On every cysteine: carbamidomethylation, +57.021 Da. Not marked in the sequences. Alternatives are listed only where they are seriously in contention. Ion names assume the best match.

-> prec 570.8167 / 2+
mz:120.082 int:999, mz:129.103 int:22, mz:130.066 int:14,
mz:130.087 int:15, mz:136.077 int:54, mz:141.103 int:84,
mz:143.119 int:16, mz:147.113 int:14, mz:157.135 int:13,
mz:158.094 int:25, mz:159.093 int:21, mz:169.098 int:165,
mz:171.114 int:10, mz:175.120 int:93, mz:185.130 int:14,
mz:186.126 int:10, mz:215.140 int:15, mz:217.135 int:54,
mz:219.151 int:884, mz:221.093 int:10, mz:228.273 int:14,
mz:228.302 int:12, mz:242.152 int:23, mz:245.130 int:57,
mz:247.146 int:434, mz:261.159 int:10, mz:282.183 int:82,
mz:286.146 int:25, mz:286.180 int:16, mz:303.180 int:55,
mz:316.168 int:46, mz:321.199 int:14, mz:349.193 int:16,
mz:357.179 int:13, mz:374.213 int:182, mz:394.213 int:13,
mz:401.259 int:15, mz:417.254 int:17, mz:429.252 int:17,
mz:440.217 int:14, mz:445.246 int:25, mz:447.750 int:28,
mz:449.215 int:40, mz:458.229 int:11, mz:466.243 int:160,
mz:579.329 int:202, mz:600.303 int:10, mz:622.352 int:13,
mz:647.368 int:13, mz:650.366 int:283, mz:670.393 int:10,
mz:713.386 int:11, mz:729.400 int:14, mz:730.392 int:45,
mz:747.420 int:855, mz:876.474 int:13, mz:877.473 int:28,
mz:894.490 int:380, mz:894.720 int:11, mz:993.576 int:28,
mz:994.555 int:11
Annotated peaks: y1 at 175.120, y3 at 303.180, y4 at 466.243, y5 at 579.329, y6 at 650.366, y7 at 747.420, y7^2+ at 374.213, y8 at 894.490, y8^2+ at 447.750, b2 at 247.146, b3 at 394.213, y1-NH3 at 158.094, y4-NH3 at 449.215, y7-NH3 at 730.392, b8-H2O at 877.473, a2 at 219.151, int. PA-CO at 141.103, int. AL-CO at 157.135, int. PA at 169.098, int. AL at 185.130, int. FP-CO at 217.135, int. YG at 221.093, int. FP at 245.130, int. PAL at 282.183, int. FPA at 316.168, int. FPAL at 429.252, int. PALY at 445.246, imm(F) at 120.082, imm(Y) at 136.077
Call: FVFPALYGAR 0.99
Modified residues: none
Molecular formula: C57H81N13O12
Intensity explained: 92%
Bonds covered: 7 of 9
Organism: Bombyx mori

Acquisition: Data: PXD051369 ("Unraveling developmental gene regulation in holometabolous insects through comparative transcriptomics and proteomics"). The sample comes from Bombyx mori. Cleavage enzyme: trypsin. How were the spectra acquired? On Orbitrap Exploris 480, using HCD.